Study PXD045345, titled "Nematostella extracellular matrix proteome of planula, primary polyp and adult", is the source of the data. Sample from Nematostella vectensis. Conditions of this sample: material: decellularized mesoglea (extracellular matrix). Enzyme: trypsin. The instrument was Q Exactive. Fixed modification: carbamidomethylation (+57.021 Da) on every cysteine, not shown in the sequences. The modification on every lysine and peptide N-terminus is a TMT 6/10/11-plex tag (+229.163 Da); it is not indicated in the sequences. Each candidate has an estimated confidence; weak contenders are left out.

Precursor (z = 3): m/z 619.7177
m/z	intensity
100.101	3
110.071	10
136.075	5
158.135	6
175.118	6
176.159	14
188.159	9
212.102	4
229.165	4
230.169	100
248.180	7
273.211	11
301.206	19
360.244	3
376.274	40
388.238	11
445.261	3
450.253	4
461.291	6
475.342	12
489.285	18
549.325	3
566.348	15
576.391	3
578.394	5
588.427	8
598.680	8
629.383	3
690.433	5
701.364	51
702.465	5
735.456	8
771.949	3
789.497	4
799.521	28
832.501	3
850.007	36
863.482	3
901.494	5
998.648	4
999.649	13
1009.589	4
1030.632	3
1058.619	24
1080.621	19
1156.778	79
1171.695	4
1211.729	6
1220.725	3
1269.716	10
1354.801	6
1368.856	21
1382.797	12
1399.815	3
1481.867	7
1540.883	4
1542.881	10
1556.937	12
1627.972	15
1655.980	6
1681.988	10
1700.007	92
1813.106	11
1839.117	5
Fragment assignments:
m/z 376.274: y(1) +K
m/z 475.342: y(2) +V
m/z 588.427: y(3) +L
m/z 702.465: y(4) +N
m/z 799.521: y(5) +P
m/z 1156.778: y(6) +K
m/z 1368.856: y(8) +PD
m/z 735.456: y(9) 2+ +T
m/z 1556.937: y(10) +S
m/z 301.206: b(1) +A
m/z 388.238: b(2) +S
m/z 489.285: b(3) +T
m/z 701.364: b(5) +PD
m/z 1058.619: b(6) +K
m/z 1269.716: b(8) +PN
m/z 1382.797: b(9) +L
m/z 1481.867: b(10) +V
m/z 273.211: a(1)
m/z 360.244: a(2)
m/z 461.291: a(3)
m/z 1030.632: a(6)
m/z 1354.801: a(9)
m/z 212.102: int. PN
m/z 230.169: whole tag
Top candidate: ASTPDKPNLVK (prob. 0.99)
PTMs: only the fixed ones; Monoisotopic mass: 1856.1340 Da; Matched intensity: 57%; Bond coverage: 9 of 10; Protein match: Uncharacterized protein (NEMVEDRAFT_v1g245085, A7SGB2); Protein positions: 1115-1125; Order not fixed by the main ion series: P4-D5